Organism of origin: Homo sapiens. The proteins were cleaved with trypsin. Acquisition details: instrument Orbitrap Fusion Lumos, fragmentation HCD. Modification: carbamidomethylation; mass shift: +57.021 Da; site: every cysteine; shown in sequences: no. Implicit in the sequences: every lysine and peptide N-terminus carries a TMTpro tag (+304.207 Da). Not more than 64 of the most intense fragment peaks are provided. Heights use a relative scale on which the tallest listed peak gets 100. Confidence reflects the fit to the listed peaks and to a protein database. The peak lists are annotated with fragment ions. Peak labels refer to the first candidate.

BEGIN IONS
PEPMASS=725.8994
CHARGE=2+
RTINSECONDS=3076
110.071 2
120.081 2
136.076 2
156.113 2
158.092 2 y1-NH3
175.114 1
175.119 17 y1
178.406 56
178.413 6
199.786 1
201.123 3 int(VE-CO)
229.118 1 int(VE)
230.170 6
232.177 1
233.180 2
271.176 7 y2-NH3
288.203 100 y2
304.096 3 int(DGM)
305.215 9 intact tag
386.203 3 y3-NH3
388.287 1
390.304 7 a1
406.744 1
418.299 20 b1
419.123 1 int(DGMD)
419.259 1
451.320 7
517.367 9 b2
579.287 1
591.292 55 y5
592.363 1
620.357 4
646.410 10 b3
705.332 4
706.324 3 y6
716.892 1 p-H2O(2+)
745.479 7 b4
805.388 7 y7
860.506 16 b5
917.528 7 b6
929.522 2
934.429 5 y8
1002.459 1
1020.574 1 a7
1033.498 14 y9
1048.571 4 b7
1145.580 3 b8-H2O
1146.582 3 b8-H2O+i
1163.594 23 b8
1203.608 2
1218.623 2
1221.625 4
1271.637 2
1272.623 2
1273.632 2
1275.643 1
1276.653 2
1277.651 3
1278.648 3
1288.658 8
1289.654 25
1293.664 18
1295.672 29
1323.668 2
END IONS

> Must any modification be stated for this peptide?
Nope.

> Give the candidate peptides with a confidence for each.
IVEVDGMDLR (prob. 99%)